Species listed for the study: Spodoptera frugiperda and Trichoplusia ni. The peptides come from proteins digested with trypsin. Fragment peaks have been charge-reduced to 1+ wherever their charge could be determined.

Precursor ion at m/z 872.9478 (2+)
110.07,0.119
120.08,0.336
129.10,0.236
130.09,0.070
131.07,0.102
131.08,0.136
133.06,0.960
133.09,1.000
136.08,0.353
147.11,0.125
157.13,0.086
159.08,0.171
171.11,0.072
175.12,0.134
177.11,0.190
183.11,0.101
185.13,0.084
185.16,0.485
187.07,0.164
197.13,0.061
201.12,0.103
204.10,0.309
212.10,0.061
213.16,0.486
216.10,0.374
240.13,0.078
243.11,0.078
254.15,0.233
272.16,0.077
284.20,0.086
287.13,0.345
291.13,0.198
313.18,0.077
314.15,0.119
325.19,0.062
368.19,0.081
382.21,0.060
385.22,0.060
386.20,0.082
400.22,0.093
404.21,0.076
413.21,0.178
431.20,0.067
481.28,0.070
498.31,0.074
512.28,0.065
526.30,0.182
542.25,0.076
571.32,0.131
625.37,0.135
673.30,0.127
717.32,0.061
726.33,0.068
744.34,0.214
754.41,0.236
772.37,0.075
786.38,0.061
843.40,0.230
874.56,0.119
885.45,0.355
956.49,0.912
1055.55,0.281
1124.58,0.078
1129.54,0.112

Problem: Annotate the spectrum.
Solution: 133.06 y1 +N | 204.10 y2 +A | 291.13 y3 +S | 404.21 y4 +L | 213.16 b2 +LV | 284.20 b3 +A | 526.30 b7 | 625.37 b8 +V | 754.41 b9 +E | 885.45 b10 +M | 956.49 b11 +A | 1055.55 b12 +V | 187.07 y2-NH3 | 386.20 y4-H2O | 1124.58 b13-H2O | 185.16 a2 | 498.31 a7 | 131.08 internal SA-CO | 157.13 internal AL-CO | 159.08 internal SA | 171.11 internal VA | 183.11 internal LS-H2O | 185.13 internal AL | 201.12 internal LS | 216.10 internal SQ | 243.11 internal AGGG | 287.13 internal SQA | 400.22 internal SQAL | 431.20 internal AVEM

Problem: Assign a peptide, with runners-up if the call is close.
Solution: {"LVAGGGAVEMAVSQALSAN": 0.99}

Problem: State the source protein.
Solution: T-complex protein 1 subunit gamma (LOC118274007, A0A2H1VVJ7, Spodoptera frugiperda), residues 408 to 426.

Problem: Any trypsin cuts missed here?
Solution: There are none.

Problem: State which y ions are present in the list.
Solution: y1, y2, y3 and y4.